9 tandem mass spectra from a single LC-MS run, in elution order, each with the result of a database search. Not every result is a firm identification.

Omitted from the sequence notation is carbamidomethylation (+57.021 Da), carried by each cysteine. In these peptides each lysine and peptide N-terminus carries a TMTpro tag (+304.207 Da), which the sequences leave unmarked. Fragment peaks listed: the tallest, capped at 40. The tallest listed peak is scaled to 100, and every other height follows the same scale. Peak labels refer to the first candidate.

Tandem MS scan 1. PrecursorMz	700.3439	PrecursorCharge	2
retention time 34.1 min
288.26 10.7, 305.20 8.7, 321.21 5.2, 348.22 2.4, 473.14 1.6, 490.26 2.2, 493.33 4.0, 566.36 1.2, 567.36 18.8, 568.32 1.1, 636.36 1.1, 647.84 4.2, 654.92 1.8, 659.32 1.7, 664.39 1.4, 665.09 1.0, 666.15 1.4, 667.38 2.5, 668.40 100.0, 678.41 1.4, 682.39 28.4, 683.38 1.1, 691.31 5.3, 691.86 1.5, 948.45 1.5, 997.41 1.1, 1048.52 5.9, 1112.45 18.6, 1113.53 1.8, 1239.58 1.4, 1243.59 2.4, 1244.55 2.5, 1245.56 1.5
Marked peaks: 1112.45 = b9, 288.26 = y2, 691.31 = parent-H2O^2, 1113.53 = b9 isotope
Top hit: M[+15.9949]GGGTSGEDLR 0.90

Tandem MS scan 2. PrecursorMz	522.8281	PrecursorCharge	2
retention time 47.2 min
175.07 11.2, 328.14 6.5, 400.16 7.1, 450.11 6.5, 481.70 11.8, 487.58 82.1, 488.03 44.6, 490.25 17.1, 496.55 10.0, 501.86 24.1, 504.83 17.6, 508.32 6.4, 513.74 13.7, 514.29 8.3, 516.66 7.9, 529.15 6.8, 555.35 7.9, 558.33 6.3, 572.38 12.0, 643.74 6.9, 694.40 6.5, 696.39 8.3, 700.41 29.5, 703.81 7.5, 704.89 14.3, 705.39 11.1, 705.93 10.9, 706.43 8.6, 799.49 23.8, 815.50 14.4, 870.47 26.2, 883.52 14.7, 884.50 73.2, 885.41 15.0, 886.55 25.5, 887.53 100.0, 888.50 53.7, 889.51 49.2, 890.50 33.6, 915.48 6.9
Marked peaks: 700.41 = b5, 870.47 = b7, 799.49 = b6, 490.25 = b3, 513.74 = parent-H2O^2, 175.07 = y1, 555.35 = y5, 328.14 = y3-NH3
Top hit: GGAPLVAR 0.90

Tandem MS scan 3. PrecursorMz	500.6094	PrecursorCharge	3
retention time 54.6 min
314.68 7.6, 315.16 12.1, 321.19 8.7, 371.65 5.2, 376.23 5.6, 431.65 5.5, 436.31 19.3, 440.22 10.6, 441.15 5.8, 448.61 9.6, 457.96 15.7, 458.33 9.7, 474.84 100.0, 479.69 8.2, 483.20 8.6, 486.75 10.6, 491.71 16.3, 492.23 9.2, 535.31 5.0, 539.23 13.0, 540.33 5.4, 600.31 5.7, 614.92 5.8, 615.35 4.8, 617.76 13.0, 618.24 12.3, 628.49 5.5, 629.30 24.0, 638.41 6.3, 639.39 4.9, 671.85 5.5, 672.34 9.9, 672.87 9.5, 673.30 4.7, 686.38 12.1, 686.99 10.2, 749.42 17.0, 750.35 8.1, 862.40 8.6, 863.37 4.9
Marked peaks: 749.42 = b4, 539.23 = y5, 440.22 = y4, 862.40 = b5, 483.20 = y9^2, 750.35 = b4 isotope, 638.41 = y6, 376.23 = y7^2, 431.65 = b5^2, 540.33 = y5 isotope, 535.31 = b2, 863.37 = b5 isotope
Top hit: DDVDIVVHAGR 0.99

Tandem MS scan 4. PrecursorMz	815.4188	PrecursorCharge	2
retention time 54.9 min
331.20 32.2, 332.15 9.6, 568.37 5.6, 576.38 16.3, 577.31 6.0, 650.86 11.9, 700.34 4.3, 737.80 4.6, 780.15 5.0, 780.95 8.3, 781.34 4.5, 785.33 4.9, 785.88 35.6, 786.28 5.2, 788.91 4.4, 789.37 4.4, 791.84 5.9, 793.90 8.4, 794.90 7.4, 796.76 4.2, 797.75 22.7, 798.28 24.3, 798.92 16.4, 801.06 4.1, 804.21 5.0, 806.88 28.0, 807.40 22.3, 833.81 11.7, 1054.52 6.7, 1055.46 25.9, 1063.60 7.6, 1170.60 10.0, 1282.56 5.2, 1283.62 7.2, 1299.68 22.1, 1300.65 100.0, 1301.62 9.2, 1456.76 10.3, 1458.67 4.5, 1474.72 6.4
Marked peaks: 331.20 = y3, 807.40 = parent-NH3^2, 1299.68 = b8, 576.38 = b2, 1054.52 = y9, 577.31 = b2 isotope, 1282.56 = b8-NH3
Top hit: RDWSTAYDVGR 0.90

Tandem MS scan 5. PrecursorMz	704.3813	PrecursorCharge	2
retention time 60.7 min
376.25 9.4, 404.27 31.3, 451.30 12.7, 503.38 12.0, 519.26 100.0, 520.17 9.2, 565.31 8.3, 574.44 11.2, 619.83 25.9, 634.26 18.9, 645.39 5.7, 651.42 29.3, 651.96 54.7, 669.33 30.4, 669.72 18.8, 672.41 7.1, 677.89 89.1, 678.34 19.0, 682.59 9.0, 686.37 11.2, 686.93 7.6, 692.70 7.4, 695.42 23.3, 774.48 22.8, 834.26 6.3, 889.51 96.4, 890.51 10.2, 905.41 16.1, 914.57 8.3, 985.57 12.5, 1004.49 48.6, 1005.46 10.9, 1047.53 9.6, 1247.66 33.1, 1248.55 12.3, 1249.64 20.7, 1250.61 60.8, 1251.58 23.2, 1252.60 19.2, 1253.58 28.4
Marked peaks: 519.26 = y4, 889.51 = b6, 1004.49 = y9, 404.27 = b1, 695.42 = parent-H2O^2, 774.48 = b5, 634.26 = y5, 905.41 = y8, 503.38 = b2, 574.44 = b3, 1005.46 = y9 isotope, 890.51 = b6 isotope, 1047.53 = b8, 376.25 = a1, 520.17 = y4 isotope, 834.26 = y7, 645.39 = b4
Top hit: VVAAEDGTWR 0.99

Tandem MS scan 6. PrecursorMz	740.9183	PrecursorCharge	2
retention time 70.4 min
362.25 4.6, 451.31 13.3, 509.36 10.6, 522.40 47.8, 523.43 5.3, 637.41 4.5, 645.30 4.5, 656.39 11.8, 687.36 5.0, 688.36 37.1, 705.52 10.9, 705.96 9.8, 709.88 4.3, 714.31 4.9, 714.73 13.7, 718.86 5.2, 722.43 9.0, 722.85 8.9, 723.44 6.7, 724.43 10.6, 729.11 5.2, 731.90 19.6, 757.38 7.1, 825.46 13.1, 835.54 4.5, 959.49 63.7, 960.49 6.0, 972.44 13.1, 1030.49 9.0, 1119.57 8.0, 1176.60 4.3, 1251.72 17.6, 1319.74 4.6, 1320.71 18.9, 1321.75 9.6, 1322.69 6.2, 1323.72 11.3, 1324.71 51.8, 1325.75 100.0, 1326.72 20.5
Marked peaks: 959.49 = b6, 522.40 = y2, 731.90 = parent-H2O^2, 451.31 = y1, 972.44 = y6, 825.46 = y5, 656.39 = b3, 509.36 = b2, 724.43 = y4, 1030.49 = b7, 1119.57 = y7, 757.38 = b4, 960.49 = b6 isotope, 523.43 = y2 isotope, 362.25 = b1, 637.41 = y3
Top hit: GFFTSDAK 0.99

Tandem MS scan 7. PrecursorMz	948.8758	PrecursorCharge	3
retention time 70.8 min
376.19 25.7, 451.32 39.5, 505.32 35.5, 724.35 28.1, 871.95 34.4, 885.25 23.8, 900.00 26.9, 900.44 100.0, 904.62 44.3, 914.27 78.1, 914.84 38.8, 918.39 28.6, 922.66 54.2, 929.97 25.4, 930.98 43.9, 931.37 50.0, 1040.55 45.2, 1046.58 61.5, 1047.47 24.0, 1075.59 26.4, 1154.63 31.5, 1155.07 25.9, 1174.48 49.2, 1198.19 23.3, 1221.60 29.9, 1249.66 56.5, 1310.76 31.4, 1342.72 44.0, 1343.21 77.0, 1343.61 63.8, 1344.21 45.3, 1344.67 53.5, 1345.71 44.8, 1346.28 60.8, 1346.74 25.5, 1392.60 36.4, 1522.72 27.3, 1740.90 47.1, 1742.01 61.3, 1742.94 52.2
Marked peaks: 900.44 = y12^2, 1046.58 = b7, 1742.01 = y11, 1742.94 = y11 isotope, 931.37 = b6, 1040.55 = b15^2, 451.32 = y1, 871.95 = y11^2, 1154.63 = b17^2, 1221.60 = y18^2, 1075.59 = a8, 376.19 = a1, 1047.47 = b7 isotope
Top hit: VAVEVEDGKGTLSANVESK 0.90

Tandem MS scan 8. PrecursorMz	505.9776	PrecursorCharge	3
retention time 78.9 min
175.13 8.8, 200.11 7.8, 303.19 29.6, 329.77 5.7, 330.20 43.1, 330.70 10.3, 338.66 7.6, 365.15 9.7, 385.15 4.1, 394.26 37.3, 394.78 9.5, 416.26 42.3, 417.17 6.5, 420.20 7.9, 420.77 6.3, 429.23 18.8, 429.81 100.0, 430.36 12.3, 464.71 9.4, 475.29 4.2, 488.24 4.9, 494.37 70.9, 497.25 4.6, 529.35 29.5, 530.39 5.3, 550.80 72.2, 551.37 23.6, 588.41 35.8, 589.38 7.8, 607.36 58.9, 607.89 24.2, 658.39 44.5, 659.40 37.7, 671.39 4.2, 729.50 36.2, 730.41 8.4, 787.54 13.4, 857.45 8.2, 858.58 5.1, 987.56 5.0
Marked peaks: 550.80 = b8^2, 494.37 = b7^2, 607.36 = b9^2, 658.39 = y5, 416.26 = y3, 394.26 = b5^2, 729.50 = y6, 588.41 = b3, 303.19 = y2, 529.35 = y4, 429.23 = y7^2, 787.54 = b5, 365.15 = y6^2, 464.71 = y8^2, 175.13 = y1, 730.41 = y6 isotope, 857.45 = y7, 420.20 = y7-H2O^2, 589.38 = b3 isotope, 417.17 = y3 isotope, 329.77 = y5^2, 530.39 = y4 isotope, 858.58 = b6, 987.56 = b7, 475.29 = b2, 671.39 = b10^2
Top hit: LGLAQAELLQR 0.99

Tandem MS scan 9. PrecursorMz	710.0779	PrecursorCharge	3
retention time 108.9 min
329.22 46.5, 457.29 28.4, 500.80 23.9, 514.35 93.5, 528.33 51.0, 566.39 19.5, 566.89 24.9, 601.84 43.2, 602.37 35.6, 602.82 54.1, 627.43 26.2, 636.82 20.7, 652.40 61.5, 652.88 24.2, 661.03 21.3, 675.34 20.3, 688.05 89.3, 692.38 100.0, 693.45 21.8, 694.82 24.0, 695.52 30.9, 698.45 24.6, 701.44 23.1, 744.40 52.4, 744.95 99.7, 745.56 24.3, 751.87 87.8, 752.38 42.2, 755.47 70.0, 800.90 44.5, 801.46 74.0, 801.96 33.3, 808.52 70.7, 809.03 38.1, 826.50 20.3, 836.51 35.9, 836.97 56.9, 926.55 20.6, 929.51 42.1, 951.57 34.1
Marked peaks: 801.46 = b13^2, 836.97 = b14^2, 744.40 = b12^2, 528.33 = y5, 329.22 = y3, 601.84 = b10^2, 929.51 = b16^2 or b7-H2O, 457.29 = y4, 694.82 = b11^2, 926.55 = y8, 566.39 = b9^2
Top hit: GVSVAQTAIAWVLAQGPR 0.60

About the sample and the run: Sample species: Streptomyces formicae. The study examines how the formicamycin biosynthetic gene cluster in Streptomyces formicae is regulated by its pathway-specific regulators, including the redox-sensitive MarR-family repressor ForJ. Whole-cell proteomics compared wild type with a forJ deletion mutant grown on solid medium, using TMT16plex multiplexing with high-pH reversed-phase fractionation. Sample conditions: material: whole-cell biomass; medium: SFM agar; time: 5 days growth. Protease: trypsin. The peptide ions were fragmented by CID; the mass spectrometer was Orbitrap Eclipse. Fragment tolerance: 0.5 m/z.